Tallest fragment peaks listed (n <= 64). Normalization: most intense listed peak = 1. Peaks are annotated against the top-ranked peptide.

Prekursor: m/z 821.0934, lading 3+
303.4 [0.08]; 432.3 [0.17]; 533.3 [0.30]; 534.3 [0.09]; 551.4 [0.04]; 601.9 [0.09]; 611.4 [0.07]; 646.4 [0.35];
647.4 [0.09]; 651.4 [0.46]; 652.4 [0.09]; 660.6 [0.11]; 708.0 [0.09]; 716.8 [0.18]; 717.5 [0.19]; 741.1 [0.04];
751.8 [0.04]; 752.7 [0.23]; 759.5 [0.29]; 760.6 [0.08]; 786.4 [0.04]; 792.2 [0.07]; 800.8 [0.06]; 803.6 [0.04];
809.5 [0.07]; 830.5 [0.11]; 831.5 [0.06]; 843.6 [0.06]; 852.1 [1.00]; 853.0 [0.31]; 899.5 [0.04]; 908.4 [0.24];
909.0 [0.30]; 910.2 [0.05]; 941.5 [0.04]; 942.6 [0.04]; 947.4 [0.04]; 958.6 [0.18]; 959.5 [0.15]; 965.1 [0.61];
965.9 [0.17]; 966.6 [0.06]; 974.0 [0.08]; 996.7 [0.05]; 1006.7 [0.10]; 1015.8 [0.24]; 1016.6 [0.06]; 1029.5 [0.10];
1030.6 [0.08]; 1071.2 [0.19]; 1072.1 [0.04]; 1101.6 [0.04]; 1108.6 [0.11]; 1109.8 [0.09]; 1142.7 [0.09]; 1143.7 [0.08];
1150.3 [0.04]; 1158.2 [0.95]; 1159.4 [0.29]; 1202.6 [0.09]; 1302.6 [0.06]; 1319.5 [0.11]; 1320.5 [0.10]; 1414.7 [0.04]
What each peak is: y4 (432.3) | y5 +T (533.3) | y6 +I (646.4) | y7 +L (759.5) | y8 +A (830.5) | y9 +Q (958.6) | y10 +A (1029.5) | y11 +L (1142.7) | y20(2+) (974.0) | b10 (947.4) | b14 (1319.5) | b14(2+) (660.6) | b15(2+) +L (716.8) | b16(2+) +A (752.7) | b18(2+) +QA (852.1) | b19(2+) +L (908.4) | b20(2+) +I (965.1) | b21(2+) +T (1015.8) | b23(2+) +EG (1108.6) | b24(2+) +V (1158.2) | y9-NH3 (941.5) | b12-H2O (1101.6) | b12-H2O(2+) (551.4) | b13-H2O (1202.6) | b13-H2O(2+) (601.9) | b14-NH3 (1302.6) | b14-H2O(2+) (651.4) | b15-H2O (1414.7) | b19-H2O(2+) (899.5) | b21-H2O(2+) (1006.7) | b22-H2O(2+) (1071.2) | y5 iso1 (534.3) | y6 iso1 (647.4) | y7 iso1 (760.6) | y8 iso1 (831.5) | y10 iso1 (1030.6) | y11 iso1 (1143.7) | b14 iso1 (1320.5)
Putative peptide: TN[+0.9840]DIAGDGTTTATVLAQALITEGVK [75%]
Measured neutral mass: 2460.258 Da

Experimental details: The study's record names Bathymodiolus thermophilus and Bathymodiolus azoricus. Conditions of this sample: material: gill tissue. Protein cleavage by trypsin. Expect fragment mass errors of up to 0.5 m/z.